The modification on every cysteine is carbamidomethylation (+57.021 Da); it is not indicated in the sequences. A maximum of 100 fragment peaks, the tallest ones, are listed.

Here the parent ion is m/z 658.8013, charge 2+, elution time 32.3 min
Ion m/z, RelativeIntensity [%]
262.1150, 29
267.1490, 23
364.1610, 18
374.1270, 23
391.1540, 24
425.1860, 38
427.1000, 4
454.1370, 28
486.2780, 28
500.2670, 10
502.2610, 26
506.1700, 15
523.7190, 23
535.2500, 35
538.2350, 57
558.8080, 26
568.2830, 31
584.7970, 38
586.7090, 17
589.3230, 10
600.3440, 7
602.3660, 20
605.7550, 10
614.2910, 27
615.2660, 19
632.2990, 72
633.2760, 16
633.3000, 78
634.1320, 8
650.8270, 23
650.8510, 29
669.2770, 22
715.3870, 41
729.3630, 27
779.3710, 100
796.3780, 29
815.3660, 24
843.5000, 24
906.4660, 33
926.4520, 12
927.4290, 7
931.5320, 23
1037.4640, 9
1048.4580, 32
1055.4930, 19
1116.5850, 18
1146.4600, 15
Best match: NFEFFPGTSDR (confident, 99%)
Mass error: +3.6 ppm | Matched intensity: 32% | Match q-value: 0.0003 | Observed mass: 1315.588 Da | Residues the ladder does not order: N1-F2, G7-R11
What each peak is:
| m/z | ion |
|---|---|
| 262.1150 | b2 |
| 391.1540 | b3 |
| 535.2500 | y5 |
| 538.2350 | b4 |
| 614.2910 | y6-H2O |
| 615.2660 | y6-NH3 |
| 632.2990 | y6 |
| 779.3710 | y7 |
| 926.4520 | y8 |
| 1037.4640 | y9-H2O |
| 1055.4930 | y9 |

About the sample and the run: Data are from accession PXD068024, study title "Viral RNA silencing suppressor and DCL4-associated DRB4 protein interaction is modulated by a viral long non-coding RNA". Sample origin: Nicotiana benthamiana. Sample conditions: material: leaf; treatment: TurboID-EYFP-p14 (bait); extract: streptavidin enrichment of biotinylated proteins; dose: 200 µM biotin; time: 40 h post-infiltration plus 6 h biotin; method: timsTOF Pro 2, DDA. The protein sample was treated with trypsin for digestion.